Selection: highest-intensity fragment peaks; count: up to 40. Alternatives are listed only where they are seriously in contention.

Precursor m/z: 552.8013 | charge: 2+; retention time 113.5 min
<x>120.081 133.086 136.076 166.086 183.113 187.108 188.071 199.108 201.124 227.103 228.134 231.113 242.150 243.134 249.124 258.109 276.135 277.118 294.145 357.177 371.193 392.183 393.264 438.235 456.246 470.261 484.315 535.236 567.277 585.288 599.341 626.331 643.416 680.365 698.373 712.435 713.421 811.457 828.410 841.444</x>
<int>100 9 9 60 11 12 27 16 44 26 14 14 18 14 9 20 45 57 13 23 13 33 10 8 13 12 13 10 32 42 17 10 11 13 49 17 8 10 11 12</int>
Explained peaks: 166.086: y(1); 294.145: y(2); 456.246: b(4); 585.288: b(5); 698.373: b(6); 811.457: b(7); 276.135: y(2)-18; 277.118: y(2)-17; 438.235: b(4)-18; 567.277: b(5)-18; 680.365: b(6)-18; 201.124: a(2); 228.134: int. VQ; 242.150: int. LQ; 243.134: int. EI; 258.109: int. QE; 357.177: int. VQE; 371.193: int. QEI; 470.261: int. VQEI; 120.081: Imm-F
Sequence: EVVQEILQF (98%)
Modified residues: none | Chemical formula: C51H81N11O16 | Calculated mass: 1103.5863 Da | Mass error: +1.6 ppm | Explained intensity: 68% | Bond coverage: 5 of 8 | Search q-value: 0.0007

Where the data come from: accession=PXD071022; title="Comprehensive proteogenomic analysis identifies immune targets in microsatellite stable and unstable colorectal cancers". Origin (species): Homo sapiens. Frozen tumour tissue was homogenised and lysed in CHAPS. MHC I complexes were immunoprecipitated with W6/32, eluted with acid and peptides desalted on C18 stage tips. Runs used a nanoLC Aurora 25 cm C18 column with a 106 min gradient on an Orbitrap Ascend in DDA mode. Recorded for this sample: material: primary tumor tissue (large intestine); clinical group: colorectal adenocarcinoma; extract: HLA class I peptides (W6/32 immunoprecipitation). The peptides were analyzed without enzymatic digestion. MS/MS acquired on Orbitrap Ascend.